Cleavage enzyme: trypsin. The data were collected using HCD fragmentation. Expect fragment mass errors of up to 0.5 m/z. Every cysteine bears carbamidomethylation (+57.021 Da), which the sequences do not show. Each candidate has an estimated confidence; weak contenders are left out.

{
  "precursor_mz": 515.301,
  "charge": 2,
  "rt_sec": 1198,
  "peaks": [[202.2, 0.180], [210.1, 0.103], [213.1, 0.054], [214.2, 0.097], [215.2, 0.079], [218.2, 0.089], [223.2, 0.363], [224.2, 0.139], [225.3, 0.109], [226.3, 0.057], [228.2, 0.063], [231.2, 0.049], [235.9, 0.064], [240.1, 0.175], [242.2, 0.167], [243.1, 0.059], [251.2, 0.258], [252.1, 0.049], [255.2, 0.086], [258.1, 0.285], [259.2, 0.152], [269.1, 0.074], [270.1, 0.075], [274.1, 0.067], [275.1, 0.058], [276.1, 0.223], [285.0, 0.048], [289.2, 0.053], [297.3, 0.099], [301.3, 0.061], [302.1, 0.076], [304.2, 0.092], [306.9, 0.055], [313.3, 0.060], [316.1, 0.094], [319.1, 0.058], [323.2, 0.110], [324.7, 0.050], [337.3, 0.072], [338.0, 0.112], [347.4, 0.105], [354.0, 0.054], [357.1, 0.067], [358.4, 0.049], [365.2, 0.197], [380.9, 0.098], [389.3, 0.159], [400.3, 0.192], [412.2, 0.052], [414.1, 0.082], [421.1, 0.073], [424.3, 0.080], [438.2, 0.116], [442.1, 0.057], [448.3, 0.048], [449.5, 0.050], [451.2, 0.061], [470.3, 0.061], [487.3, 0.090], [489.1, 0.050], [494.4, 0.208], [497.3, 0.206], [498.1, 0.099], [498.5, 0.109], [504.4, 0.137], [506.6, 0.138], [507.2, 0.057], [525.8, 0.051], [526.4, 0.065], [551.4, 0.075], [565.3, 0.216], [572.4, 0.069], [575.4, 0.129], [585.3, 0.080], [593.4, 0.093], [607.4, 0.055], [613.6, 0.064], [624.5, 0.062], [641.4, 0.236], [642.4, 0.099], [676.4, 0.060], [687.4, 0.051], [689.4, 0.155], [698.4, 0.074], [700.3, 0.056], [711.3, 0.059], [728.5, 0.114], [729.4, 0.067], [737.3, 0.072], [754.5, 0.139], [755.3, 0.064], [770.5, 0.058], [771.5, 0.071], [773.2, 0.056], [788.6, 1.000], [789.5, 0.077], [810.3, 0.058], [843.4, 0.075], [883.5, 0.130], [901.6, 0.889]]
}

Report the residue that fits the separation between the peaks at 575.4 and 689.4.
The spacing comes out at 114.0. That corresponds to asparagine (N), residue mass 114.0.

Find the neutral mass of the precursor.
That works out to 1028.587 Da: (m/z − 1.00728) × 2.

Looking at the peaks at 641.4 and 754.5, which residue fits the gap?
The residue mass of leucine or isoleucine (L/I) is 113.1, which matches the gap of 113.1.

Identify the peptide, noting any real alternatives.
  KLVNADLEK (prob. 99%)

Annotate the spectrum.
{"a2": 214.2, "b2": 242.2, "y2": 276.1, "a3": 313.3, "b3-H2O": 323.2, "y3": 389.3, "y4-NH3": 487.3, "y4": 504.4, "prec-H2O++": 506.6, "b5": 526.4, "y5": 575.4, "b6": 641.4, "b6 isotope": 642.4, "y6": 689.4, "b7": 754.5, "b7 isotope": 755.3, "y7-H2O": 770.5, "y7": 788.6, "y7 isotope": 789.5, "b8": 883.5, "y8": 901.6}

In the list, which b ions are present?
b2, b5, b6, b7 and b8.